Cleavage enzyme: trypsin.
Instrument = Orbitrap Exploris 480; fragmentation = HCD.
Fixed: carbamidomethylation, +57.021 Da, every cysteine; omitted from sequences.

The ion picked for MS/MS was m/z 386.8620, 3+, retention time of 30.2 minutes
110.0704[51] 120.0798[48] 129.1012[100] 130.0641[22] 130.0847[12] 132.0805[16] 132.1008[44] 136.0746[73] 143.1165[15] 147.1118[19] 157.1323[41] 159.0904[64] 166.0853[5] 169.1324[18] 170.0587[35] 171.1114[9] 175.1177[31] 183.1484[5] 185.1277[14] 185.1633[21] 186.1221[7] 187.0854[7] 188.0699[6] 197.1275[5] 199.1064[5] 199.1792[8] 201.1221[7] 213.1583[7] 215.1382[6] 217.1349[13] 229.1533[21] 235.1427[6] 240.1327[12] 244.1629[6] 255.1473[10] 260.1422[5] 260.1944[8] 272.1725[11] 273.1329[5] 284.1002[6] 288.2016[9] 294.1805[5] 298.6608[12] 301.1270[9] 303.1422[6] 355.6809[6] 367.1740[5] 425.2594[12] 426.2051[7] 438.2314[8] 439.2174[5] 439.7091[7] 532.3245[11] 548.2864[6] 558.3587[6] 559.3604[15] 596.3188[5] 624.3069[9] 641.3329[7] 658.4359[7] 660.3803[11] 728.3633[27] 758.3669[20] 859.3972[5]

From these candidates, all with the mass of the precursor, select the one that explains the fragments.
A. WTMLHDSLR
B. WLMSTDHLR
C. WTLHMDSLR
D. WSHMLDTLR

WLMSTDHLR (B).

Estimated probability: 0.99
Fragment ions:
110.0704  H immonium
159.0904  W immonium
175.1177  y1
272.1725  a2
288.2016  y2
355.6809  y6-H2O^2
425.2594  y3
624.3069  y5-NH3
641.3329  y5
728.3633  y6
859.3972  y7